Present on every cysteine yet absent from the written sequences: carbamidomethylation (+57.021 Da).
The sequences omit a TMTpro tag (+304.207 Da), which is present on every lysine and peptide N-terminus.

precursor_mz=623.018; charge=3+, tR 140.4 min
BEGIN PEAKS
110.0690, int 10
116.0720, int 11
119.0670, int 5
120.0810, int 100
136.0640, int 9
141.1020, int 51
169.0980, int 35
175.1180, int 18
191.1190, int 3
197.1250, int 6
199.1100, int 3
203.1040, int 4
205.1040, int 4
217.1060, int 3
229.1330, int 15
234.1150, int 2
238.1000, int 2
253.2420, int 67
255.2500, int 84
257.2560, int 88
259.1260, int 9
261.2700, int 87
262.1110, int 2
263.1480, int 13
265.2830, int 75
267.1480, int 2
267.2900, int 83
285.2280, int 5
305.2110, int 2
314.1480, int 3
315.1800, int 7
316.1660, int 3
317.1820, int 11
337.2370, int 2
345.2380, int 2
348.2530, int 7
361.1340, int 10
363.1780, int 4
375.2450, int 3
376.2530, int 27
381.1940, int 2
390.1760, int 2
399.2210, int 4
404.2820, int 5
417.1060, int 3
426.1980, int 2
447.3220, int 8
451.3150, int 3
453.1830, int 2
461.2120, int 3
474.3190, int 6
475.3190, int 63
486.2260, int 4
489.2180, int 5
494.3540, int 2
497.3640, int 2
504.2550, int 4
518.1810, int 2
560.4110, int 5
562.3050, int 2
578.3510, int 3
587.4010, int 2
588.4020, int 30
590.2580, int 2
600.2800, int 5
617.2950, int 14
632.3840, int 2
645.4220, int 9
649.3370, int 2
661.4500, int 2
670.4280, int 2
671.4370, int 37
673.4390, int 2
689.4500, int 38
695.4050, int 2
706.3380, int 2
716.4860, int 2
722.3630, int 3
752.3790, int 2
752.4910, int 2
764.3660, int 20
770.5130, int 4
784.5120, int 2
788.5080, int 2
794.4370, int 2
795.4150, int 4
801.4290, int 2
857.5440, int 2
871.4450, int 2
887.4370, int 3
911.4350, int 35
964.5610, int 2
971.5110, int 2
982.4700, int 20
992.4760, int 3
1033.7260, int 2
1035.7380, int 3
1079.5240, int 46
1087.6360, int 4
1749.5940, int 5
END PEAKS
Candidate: AVITVPAFFNQAER [99%]
PTMs: only the fixed ones | Chemical formula: C80[13C]7H136N20[15N]2O23 | Share of listed intensity explained: 37% | Backbone bonds with an ion: 10 of 13 | Specificity: one end was not made by the enzyme | Stretches of unproven order: N10-E13
Explained peaks: 120.0810 imm F, 175.1180 y1, 305.2110 cleaved tag, 316.1660 int(PAF), 348.2530 a1, 376.2530 b1, 390.1760 int(FNQ), 447.3220 a2, 461.2120 int(FNQA), 475.3190 b2, 486.2260 y4-NH3, 560.4110 a3, 588.4020 b3, 617.2950 y5, 661.4500 a4, 671.4370 b4-H2O, 689.4500 b4, 764.3660 y6, 770.5130 b5-H2O, 911.4350 y7, 982.4700 y8, 1079.5240 y9

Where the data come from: Taxonomy: Cricetulus griseus. Experimental condition: run type: fraction series; strain: CHO-K1 GS; material: cells; extract: tryptic peptides, high pH reversed-phase fraction; fraction: fraction 4. The digesting enzyme was trypsin. Run on timsTOF Pro.